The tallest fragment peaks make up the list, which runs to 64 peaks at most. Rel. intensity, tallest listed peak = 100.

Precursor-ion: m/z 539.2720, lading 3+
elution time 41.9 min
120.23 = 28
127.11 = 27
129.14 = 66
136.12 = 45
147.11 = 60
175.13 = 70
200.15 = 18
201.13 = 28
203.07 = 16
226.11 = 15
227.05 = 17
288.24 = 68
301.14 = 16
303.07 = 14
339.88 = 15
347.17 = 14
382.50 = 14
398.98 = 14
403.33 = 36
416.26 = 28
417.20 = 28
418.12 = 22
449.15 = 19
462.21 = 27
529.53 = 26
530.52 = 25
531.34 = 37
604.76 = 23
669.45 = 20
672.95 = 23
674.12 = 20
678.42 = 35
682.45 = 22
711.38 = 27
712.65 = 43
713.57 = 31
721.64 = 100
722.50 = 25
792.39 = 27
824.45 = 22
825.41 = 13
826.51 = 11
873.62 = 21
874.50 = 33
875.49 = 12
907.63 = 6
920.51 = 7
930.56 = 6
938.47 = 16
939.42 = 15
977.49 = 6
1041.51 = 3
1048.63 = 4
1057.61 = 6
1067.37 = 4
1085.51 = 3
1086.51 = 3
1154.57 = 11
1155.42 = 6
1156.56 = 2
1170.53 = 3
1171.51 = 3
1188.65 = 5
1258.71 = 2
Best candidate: ACPRPEGLNFQDLR
P(correct): 0.99
Other contenders: none
Chemical formula: C69H110N22O21S
Theoretical neutral mass: 1614.7937 Da
Share of listed intensity explained: 48%
Backbone bonds with an ion: 8 of 13
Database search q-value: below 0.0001
Protein match: Replication protein A 32 kDa subunit (Rpa2, Q62193)
Location: 218-231
Precursor neutral mass: 1614.794 Da
Order not shown by the fragments: A1-P3, P5-G7, L13-R14
Explained peaks:
120.23: imm. F
147.11: a2
175.13: y1 or b2
288.24: y2
339.88: y5 2+
347.17: b7-H2O 2+
403.33: y3
449.15: y11 3+
531.34: y4
672.95: y11 2+
678.42: y5
711.38: b7
712.65: b13-H2O 2+ or y12-H2O 2+
721.64: y12 2+ or b13 2+
792.39: y6
824.45: b8
825.41: b8 isotope
920.51: b9-H2O
938.47: b9
1057.61: a10
1085.51: b10
1188.65: y10

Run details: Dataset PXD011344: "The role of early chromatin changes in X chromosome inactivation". Source species: Mus musculus. Recorded for this sample: strain: TX1072 female embryonic stem cell line or derived clone; material: embryonic stem cell nuclear extract; extract: anti-FLAG immunoprecipitation, on-bead digest. Proteins were cut into peptides with trypsin. Spectra from Orbitrap Fusion, fragmentation method HCD. Low-resolution MS/MS; allow 0.5 m/z on fragment masses.